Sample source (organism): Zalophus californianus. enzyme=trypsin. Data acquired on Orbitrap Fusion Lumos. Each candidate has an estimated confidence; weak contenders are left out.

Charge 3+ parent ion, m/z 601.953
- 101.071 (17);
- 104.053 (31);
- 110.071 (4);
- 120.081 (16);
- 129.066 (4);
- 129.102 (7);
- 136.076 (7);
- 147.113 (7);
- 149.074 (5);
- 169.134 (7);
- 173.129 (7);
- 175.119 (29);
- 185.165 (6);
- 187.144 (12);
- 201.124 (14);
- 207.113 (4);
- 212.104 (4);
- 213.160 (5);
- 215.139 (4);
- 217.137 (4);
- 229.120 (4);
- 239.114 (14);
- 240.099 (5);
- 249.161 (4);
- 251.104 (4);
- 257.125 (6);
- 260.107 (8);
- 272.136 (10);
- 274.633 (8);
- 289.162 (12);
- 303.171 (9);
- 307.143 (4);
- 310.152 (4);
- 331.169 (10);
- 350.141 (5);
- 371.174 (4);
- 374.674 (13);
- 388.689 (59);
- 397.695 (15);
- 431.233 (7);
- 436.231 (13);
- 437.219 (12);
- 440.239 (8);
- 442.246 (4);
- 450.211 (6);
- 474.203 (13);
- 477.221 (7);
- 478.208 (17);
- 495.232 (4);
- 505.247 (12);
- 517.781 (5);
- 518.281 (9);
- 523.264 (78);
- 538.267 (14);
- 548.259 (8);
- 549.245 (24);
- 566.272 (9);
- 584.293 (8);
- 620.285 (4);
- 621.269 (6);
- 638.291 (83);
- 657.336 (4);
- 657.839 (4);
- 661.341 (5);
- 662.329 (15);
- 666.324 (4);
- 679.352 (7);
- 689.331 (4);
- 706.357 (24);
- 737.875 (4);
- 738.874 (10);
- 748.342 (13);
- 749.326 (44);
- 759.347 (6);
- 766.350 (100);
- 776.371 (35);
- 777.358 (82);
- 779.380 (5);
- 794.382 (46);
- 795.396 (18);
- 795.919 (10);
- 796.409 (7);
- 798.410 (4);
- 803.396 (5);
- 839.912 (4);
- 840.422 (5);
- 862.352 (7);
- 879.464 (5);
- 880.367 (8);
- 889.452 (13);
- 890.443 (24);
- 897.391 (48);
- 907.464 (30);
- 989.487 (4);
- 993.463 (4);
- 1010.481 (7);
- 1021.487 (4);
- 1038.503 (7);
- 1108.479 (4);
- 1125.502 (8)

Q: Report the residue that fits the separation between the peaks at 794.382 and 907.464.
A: Taking the difference yields 113.082, in agreement with leucine or isoleucine (L/I), residue mass 113.084.

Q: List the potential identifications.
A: QQTHALDIMQDSFNR
Match probability: 99%
Not ruled out: none found

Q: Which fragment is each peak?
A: y1 175.119, y2 289.162, y3 436.231, y4 523.264, y5 638.291, y6 766.350, y7 897.391, y8 1010.481, y9 1125.502, b2 257.125, b4 495.232, b5 566.272, b6 679.352, b7 794.382, b7++ 397.695, b8 907.464, b9 1038.503, y2-NH3 272.136, y4-H2O 505.247, y5-H2O 620.285, y5-NH3 621.269, y6-H2O 748.342, y6-NH3 749.326, y6-H2O++ 374.674, y7-NH3 880.367, y9-NH3 1108.479, b2-H2O 239.114, b2-NH3 240.099, b4-H2O 477.221, b4-NH3 478.208, b5-H2O 548.259, b5-NH3 549.245, b5-H2O++ 274.633, b6-H2O 661.341, b6-NH3 662.329, b7-H2O 776.371, b7-NH3 777.358, b7-H2O++ 388.689, b8-H2O 889.452, b8-NH3 890.443, b9-NH3 1021.487, a1 101.071, int(LD-CO) 201.124, int(LD) 229.120, int(MQ) 260.107, int(THA) 310.152, int(HALD) 437.219, imm. M 104.053, imm. H 110.071, imm. F 120.081

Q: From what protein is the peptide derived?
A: Clusterin (CLU, A0A6J2DAG9), residues 167 to 181.

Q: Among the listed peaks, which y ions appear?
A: y1, y2, y3, y4, y5, y6, y7, y8 and y9.

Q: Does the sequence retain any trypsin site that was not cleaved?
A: No.

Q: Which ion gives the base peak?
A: The ion y6 gives the peak at m/z 766.350; it corresponds to the last 6 residues (QDSFNR), charge 1+.